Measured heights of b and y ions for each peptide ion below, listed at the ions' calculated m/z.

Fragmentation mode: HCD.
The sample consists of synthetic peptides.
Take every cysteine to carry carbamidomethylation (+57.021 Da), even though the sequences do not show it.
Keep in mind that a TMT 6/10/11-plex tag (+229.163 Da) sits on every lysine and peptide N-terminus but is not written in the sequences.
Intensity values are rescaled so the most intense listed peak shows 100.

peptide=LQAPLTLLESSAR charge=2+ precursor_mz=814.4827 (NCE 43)
175.12 49 y1
246.16 9 y2
333.19 9 y3
343.25 92 b1
420.22 47 y4
471.31 100 b2
542.35 51 b3
549.26 5 y5
639.40 4 b4
662.35 7 y6
752.49 13 b5
775.43 6 y7
853.53 17 b6
876.48 7 y8
966.62 8 b7
989.56 3 y9
1079.70 3 b8
1086.62 26 y10
1157.65 12 y11
1208.75 1 b9
1285.71 10 y12
1453.85 3 b12

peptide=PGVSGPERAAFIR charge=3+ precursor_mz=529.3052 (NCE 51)
175.12 100 y1
288.20 7 y2
327.22 2 b1
367.23 2 y6 2+
384.24 64 b2
435.27 8 y3
483.31 32 b3
505.29 17 b8 2+
506.31 14 y4
540.80 3 b9 2+
570.34 25 b4
576.32 3 b10 2+
577.35 24 y5
627.37 29 b5
853.46 5 b7

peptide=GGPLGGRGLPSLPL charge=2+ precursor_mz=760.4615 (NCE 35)
229.15 100 y2
287.19 9 b1
342.24 5 y3
344.21 12 b2
412.75 8 b7 2+
441.27 6 b3
497.80 13 b9 2+
546.33 5 b10 2+
554.35 8 b4
589.85 51 b11 2+
611.37 5 b5
646.39 63 b12 2+
668.39 3 b6
694.91 12 b13 2+
824.49 3 b7
881.52 1 b8
909.55 2 y9
966.57 14 y10
994.60 9 b9
1079.66 1 y11
1176.71 10 y12
1178.68 11 b11
1233.73 10 y13
1291.77 35 b12

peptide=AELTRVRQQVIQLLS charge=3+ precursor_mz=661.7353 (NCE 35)
106.05 7 y1
219.13 24 y2
301.21 7 b1
332.22 3 y3
400.75 3 b5 2+
430.25 10 b2
528.33 7 b7 2+
592.36 10 y10 2+
656.39 41 b9 2+
705.92 14 b10 2+
762.46 31 b11 2+
777.48 10 y13 2+
826.49 100 b12 2+
842.00 7 y14 2+
883.04 41 b13 2+